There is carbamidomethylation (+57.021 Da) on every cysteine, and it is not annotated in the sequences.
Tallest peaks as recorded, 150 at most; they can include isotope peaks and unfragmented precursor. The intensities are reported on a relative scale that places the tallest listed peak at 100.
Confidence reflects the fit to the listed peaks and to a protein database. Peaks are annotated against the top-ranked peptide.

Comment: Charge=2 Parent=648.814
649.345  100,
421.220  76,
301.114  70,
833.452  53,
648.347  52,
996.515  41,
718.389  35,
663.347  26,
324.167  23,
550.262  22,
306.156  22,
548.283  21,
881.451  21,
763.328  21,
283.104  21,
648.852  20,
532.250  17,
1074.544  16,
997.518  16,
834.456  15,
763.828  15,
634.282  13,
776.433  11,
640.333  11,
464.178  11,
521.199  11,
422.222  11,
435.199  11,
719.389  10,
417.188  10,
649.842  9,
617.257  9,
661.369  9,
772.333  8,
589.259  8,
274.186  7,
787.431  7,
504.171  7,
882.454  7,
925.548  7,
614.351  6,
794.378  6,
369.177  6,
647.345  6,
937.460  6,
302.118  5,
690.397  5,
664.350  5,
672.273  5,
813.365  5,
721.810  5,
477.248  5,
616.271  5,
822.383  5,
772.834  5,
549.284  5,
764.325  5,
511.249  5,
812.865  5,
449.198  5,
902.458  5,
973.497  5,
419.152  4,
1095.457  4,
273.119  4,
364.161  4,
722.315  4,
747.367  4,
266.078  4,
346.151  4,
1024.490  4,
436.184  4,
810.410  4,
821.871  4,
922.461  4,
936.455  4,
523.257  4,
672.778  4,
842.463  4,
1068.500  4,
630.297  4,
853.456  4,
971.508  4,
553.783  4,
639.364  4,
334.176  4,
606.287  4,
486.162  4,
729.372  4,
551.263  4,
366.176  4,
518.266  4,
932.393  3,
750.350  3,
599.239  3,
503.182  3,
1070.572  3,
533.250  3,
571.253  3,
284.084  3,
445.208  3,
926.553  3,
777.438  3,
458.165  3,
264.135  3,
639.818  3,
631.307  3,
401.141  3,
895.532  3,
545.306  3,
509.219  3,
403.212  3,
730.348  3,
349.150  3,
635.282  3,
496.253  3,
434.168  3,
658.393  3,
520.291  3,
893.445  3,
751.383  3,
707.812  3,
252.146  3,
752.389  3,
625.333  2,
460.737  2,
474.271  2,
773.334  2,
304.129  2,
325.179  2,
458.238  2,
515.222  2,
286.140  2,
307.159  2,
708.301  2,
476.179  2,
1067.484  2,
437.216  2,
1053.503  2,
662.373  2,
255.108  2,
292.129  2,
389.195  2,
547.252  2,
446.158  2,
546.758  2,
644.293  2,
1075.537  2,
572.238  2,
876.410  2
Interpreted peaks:
y4+: 421.220
b3+: 301.114
y8+: 833.452
y9+: 996.515
y6+: 663.347
y3+: 324.167
y5+: 550.262
y3-H2O+: 306.156
b3-H2O+: 283.104
y5-H2O+: 532.250
y9+ iso1: 997.518
y8+ iso1: 834.456
b6+: 634.282
y7+: 776.433
b4+: 464.178
b5+: 521.199
y4+ iso1: 422.222
internal EPHA: 435.199
b6-NH3+: 617.257
b5-NH3+: 504.171
b3+ iso1: 302.118
y6+ iso1: 664.350
internal IEPH: 477.248
b6-H2O+: 616.271
a3+: 273.119
internal EPH: 364.161
b7+: 747.367
internal EPH-H2O: 346.151
a4+: 436.184
y10-H2O++: 553.783
internal YGL: 334.176
a6+: 606.287
y5+ iso1: 551.263
y5-H2O+ iso1: 533.250
b3-NH3+: 284.084
y7+ iso1: 777.438
internal QY-CO: 264.135
y4-H2O+: 403.212
b7-NH3+: 730.348
internal GQY: 349.150
b6+ iso1: 635.282
y3-H2O+ iso1: 307.159
internal QY: 292.129
b10-NH3++: 547.252
b10-H2O++: 546.758
b8+: 876.410
Suggested sequence: DGQYGLIEPHAP - 99%
PTMs: none; Calculated monoisotopic mass: 1295.6146 Da; From protein: Ribosome hibernation promoting factor (yfiA, Q1DDE8); Species: Myxococcus xanthus; Observed mass: 1295.613 Da; Specificity: one end was not made by the enzyme; Residues the ladder does not order: D1-Q3, H10-P12

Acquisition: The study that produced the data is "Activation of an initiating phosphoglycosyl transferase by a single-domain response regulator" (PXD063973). Biological source: Myxococcus xanthus DK 1622. Experimental condition: strain: DK1622 background; material: cells. Proteolysis: trypsin. MS2 spectra: HCD, acquired on Orbitrap Exploris 480.